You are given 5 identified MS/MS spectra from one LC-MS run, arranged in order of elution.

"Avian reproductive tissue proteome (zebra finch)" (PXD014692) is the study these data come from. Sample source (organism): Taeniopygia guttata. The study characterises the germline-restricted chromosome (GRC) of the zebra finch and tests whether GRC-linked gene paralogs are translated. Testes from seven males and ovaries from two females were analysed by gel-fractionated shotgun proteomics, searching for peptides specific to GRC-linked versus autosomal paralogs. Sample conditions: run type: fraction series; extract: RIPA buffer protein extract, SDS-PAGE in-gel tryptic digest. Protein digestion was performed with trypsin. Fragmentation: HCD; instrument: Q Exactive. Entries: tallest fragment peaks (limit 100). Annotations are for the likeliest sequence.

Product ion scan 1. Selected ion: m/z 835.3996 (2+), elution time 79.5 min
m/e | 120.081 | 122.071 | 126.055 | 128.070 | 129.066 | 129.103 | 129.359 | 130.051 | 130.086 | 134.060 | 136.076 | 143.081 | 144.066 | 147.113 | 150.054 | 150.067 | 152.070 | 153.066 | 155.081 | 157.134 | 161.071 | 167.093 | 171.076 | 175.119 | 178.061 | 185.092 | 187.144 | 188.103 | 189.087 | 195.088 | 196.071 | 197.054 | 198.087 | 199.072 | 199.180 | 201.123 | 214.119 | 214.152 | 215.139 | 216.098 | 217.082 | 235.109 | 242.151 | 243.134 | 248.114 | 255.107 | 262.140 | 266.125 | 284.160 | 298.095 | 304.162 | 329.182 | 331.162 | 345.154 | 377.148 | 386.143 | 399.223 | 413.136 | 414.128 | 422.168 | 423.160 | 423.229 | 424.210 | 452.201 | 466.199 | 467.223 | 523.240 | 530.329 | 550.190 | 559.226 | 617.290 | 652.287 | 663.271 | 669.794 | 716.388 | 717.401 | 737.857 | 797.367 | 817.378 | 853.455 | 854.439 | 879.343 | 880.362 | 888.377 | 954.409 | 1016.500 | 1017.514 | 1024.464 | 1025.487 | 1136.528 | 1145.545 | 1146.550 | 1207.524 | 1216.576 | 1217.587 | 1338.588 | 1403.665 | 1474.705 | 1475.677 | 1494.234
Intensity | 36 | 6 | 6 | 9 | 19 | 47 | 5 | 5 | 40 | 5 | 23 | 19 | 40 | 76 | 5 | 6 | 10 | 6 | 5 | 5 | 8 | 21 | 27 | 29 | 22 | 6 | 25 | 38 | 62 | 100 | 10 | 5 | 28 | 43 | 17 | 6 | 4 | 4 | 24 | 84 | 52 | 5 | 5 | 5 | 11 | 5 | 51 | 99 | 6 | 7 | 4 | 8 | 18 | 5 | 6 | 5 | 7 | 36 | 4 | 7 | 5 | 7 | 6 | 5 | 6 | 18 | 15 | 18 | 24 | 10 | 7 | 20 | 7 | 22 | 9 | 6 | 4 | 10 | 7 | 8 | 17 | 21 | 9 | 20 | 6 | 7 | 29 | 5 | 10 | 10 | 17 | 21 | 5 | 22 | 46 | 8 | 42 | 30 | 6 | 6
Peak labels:
  175.119 y1 +R
  304.162 y2 +E
  530.329 y4 +LL
  716.388 y6 +AD
  853.455 y7 +H
  1016.500 y8 +Y
  1145.545 y9 +E
  1216.576 y10 +A
  195.088 b2 +GH
  266.125 b3 +A
  452.201 b4 +W
  523.240 b5 +A
  652.287 b6 +E
  797.367 y13-NH3++
  248.114 b3-H2O
  1475.677 b13-H2O
  167.093 a2
  424.210 a4
  136.076 imm. Y
  1146.550 y9 iso1
  1217.587 y10 iso1
Candidate: GHAWAEYHADLLER picked at isotope +2
Reliability: 0.99
Elemental formula: C75H106N22O22 | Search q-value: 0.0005

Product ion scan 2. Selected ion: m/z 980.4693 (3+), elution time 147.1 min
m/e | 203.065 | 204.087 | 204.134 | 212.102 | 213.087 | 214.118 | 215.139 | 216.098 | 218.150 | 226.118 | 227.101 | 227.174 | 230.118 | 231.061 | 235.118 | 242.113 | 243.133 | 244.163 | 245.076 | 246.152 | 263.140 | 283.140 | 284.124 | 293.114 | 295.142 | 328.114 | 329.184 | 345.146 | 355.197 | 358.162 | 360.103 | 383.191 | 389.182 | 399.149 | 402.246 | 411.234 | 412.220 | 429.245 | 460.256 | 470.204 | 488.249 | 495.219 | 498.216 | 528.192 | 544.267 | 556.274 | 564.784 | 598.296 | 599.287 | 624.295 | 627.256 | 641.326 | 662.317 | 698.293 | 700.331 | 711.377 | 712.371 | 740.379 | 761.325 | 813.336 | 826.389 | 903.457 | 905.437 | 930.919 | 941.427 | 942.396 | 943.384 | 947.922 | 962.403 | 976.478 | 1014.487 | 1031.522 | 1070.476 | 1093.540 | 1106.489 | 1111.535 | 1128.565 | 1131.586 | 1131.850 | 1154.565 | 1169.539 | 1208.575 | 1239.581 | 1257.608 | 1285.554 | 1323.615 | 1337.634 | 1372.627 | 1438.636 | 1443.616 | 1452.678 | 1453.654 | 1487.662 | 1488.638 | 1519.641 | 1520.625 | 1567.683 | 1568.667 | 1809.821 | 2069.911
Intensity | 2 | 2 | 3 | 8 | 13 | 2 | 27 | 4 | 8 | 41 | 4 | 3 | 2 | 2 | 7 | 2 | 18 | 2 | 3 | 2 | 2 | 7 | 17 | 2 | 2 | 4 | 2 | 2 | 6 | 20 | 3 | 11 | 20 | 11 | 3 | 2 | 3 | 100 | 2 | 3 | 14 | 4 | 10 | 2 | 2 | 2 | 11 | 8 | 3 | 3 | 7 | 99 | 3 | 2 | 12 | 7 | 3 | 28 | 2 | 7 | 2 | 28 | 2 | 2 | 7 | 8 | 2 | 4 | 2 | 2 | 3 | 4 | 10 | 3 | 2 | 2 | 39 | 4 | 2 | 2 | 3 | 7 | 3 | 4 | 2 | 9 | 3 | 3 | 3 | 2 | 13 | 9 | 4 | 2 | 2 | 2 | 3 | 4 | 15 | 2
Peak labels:
  218.150 y2 +AK
  429.245 y4 +PN
  544.267 y5 +D
  641.326 y6 +P
  903.457 y8 +YV
  1031.522 y9 +Q
  1128.565 y10 +P
  564.784 y10++
  1257.608 y11 +E
  1372.627 y12 +D
  1487.662 y13 +D
  2069.911 y18
  243.133 b2 +IE
  358.162 b3 +D
  1337.634 b12
  1809.821 b16
  411.234 y4-H2O
  412.220 y4-NH3
  624.295 y6-NH3
  1014.487 y9-NH3
  1111.535 y10-NH3
  556.274 y10-NH3++
  1239.581 y11-H2O
  215.139 a2
  203.065 int DD-CO
  212.102 int PN
  213.087 int DP
  226.118 int PQ
  227.101 int PE
  231.061 int DD
  245.076 int ED
  263.140 int YV
  283.140 int PNA
  284.124 int PDA
  328.114 int DPD
  355.197 int KPE
  360.103 int DDE
  383.191 int PDAV
  389.182 int PQY
  399.149 int DPDA
  470.204 int PEGW
  488.249 int PQYV
  495.219 int PDPNA
  700.331 int PQYVPD
Candidate: IEDPDAVKPEGWLDDEPQYVPDPNAK picked at isotope +2
Reliability: 0.99
Elemental formula: C131H193N31O46 | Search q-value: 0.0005

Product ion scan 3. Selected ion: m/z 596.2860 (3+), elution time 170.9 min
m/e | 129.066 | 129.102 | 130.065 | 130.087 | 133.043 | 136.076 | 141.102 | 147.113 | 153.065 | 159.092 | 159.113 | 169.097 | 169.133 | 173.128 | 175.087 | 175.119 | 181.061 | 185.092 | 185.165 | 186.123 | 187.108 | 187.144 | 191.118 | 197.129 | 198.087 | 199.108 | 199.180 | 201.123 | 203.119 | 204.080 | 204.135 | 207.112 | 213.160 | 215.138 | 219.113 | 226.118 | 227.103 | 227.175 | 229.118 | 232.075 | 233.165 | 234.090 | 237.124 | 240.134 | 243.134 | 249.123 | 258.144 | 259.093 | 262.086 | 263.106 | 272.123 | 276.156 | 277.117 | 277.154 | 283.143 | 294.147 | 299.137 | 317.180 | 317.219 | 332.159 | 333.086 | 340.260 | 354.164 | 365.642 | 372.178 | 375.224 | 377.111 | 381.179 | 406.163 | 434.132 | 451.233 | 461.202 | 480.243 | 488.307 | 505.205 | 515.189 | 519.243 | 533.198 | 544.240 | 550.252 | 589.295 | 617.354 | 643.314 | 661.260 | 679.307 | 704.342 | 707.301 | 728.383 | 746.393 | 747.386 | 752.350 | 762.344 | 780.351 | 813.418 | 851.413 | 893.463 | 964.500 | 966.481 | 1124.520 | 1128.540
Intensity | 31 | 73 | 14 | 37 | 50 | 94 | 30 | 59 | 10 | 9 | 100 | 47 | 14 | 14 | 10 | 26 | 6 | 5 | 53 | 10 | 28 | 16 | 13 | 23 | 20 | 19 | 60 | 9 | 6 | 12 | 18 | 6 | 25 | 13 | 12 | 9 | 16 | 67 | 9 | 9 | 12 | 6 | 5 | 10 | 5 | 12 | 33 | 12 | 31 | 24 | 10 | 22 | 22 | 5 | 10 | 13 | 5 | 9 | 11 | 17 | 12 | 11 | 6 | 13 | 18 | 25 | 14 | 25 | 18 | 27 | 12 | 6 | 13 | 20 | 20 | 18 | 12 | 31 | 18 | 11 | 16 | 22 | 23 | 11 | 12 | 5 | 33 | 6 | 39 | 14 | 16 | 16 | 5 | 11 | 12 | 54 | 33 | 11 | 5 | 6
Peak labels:
  147.113 y1 +K
  294.147 y2 +M[+15.9949]
  381.179 y3 +S
  544.240 y4 +Y
  707.301 y5 +Y
  187.108 b2 +SV
  129.102 y1-H2O
  130.087 y1-NH3
  277.117 y2-NH3
  317.180 y3-CH4SO
  480.243 y4-CH4SO
  169.097 b2-H2O
  159.113 a2
  332.159 int PAY
  679.307 int PAYFAE
  136.076 imm. Y
Candidate: SVPAYFAETLYYSM[+15.9949]K picked at isotope +1
Reliability: 0.85
Elemental formula: C84H120N16O25S | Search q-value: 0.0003

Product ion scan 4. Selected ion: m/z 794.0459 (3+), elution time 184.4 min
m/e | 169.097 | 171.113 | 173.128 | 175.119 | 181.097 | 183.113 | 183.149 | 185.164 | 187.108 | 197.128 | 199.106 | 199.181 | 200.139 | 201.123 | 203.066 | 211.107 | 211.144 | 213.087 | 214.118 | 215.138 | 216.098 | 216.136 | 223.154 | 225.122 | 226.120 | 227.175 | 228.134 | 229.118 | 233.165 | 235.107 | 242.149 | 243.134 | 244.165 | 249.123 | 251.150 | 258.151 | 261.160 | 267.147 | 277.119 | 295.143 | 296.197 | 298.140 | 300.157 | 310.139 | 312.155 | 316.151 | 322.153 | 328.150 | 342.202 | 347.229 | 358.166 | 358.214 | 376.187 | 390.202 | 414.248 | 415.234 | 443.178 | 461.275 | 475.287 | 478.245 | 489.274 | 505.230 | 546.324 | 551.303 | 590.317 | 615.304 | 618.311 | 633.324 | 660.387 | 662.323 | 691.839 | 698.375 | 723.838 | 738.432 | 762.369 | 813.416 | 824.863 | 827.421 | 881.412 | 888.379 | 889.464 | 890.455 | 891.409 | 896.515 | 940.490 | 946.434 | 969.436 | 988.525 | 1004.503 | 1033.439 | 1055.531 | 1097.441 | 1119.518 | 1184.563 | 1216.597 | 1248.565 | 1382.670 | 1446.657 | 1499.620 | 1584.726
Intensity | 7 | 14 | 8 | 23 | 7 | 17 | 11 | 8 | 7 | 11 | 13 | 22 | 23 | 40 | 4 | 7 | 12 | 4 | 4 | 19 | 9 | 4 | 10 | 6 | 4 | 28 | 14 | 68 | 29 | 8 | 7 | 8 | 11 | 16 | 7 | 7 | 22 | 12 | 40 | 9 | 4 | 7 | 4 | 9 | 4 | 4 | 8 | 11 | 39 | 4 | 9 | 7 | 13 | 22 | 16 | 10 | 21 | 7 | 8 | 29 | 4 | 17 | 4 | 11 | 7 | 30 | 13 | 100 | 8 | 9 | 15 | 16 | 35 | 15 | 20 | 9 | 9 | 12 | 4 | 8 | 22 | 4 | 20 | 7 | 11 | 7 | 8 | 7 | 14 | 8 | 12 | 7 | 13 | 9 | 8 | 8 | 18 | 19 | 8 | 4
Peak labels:
  175.119 y1 +R
  322.153 y2 +M[+15.9949]
  478.245 y4 +GV
  615.304 y5 +H
  762.369 y6 +F
  891.409 y7 +E
  1004.503 y8 +L
  1119.518 y9 +D
  1248.565 y10 +E
  1446.657 y12 +PT
  723.838 y12++
  824.863 y14++ +SD
  881.412 y15++ +I
  229.118 b2 +LD
  342.202 b3 +L
  489.274 b4 +F
  618.311 b5 +E
  414.248 y4-CH4SO
  551.303 y5-CH4SO
  698.375 y6-CH4SO
  827.421 y7-CH4SO
  1055.531 y9-CH4SO
  1184.563 y10-CH4SO
  1382.670 y12-CH4SO
  691.839 y12-CH4SO++
  1584.726 y14-CH4SO
  211.107 b2-H2O
  201.123 a2
  461.275 a4
  590.317 a5
  298.140 int ISD-H2O
  310.139 int PTE-H2O
  316.151 int ISD
  328.150 int PTE
  376.187 int DLF
  390.202 int LFE
  443.178 int DPTE
  505.230 int DLFE
Candidate: LDLFEISDPTEDLEFHGVM[+15.9949]R picked at isotope +1
Reliability: 0.99
Elemental formula: C105H159N25O36S | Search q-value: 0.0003

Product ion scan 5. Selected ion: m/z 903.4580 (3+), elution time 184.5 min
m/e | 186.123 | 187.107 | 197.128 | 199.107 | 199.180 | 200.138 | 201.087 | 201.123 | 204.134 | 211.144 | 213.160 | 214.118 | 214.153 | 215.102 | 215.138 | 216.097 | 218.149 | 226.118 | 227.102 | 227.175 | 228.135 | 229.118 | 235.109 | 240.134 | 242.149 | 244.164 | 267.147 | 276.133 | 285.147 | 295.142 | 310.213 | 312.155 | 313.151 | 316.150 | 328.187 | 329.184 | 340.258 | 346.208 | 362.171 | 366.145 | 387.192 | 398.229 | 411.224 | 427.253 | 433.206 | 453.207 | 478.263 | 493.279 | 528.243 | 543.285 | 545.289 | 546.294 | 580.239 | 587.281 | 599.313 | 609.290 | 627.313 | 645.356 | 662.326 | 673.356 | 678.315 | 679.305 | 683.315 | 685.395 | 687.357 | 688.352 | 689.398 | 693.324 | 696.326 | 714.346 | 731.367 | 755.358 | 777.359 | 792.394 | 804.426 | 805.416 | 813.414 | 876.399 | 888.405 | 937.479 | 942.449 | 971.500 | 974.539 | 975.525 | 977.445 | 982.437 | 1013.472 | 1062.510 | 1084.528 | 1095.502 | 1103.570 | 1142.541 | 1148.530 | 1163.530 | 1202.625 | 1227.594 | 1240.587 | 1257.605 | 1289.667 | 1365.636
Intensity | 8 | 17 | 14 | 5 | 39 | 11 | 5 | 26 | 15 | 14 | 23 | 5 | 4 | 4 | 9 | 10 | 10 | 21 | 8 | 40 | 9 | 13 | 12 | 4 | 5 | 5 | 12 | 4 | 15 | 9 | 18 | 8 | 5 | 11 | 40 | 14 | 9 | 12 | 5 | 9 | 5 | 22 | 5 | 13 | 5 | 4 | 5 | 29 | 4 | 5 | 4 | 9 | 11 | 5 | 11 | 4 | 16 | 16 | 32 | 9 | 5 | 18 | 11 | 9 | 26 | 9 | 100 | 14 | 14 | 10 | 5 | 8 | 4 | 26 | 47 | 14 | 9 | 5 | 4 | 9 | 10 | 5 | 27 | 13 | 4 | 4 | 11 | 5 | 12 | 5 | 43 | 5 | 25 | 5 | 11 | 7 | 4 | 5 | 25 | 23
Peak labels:
  218.149 y2 +AK
  346.208 y3 +Q
  493.279 y4 +F
  689.398 y6 +PV
  804.426 y7 +D
  974.539 y9 +AV
  1103.570 y10 +E
  1202.625 y11 +V
  1289.667 y12 +S
  213.160 b2 +VI
  328.187 b3 +D
  427.253 b4 +V
  645.356 b6 +FA
  792.394 b7 +M[+15.9949]
  200.138 y2-H2O
  201.123 y2-NH3
  329.184 y3-NH3
  543.285 y10-H2O++
  216.097 int GTG
  312.155 int VDP
  313.151 int PQS
  316.150 int SVE
  362.171 int DVF
  366.145 int FAM[+15.9949]
  411.224 int VDPV
  433.206 int DVFA
  528.243 int PQSGTG
Candidate: VIDVFAM[+15.9949]PQSGTGVSVEAVDPVFQAK picked at isotope +1
Reliability: 0.85
Alternatives: VIDVFAM[+15.9949]PQ[+0.9840]SGTGVSVEAVDPVFQAK (0.05)
Elemental formula: C121H191N29O39S